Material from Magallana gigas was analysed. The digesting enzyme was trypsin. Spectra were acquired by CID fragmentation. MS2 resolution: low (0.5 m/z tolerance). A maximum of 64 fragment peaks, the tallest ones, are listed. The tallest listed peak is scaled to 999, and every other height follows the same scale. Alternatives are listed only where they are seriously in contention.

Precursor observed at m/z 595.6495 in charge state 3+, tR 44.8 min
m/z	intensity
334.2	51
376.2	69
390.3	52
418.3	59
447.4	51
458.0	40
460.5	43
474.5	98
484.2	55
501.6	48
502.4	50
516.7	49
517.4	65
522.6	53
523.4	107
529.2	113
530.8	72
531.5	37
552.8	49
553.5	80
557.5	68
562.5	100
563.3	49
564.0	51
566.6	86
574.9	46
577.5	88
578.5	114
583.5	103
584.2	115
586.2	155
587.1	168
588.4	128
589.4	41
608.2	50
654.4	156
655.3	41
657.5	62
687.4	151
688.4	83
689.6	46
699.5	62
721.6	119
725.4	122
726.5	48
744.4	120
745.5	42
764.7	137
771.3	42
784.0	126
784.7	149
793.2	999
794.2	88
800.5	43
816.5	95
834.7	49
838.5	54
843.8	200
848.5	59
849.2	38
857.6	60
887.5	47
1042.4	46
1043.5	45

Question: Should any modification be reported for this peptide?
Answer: Modifications to report: none.

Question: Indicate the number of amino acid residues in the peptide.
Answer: Length: 17 residues.

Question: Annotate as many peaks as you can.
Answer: 390.3 is y3 +QSR, 553.5 is y4 +Y, 654.4 is y5 +T, 725.4 is y6 +A, 838.5 is y7 +L, 687.4 is y12 2+, 764.7 is y14 2+ +PG, 793.2 is y15 2+ +G, 529.2 is y15 3+, 843.8 is y16 2+ +T, 474.5 is b10 2+, 530.8 is b11 2+ +L, 566.6 is b12 2+ +A, 784.0 is y15-H2O 2+, 655.3 is y5 iso1, 726.5 is y6 iso1

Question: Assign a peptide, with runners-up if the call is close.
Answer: VTGPGVEHGILATYQSR, high, 99%

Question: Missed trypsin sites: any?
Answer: It has none.

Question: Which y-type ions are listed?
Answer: y3, y4, y5, y6, y7, y12, y14, y15 and y16.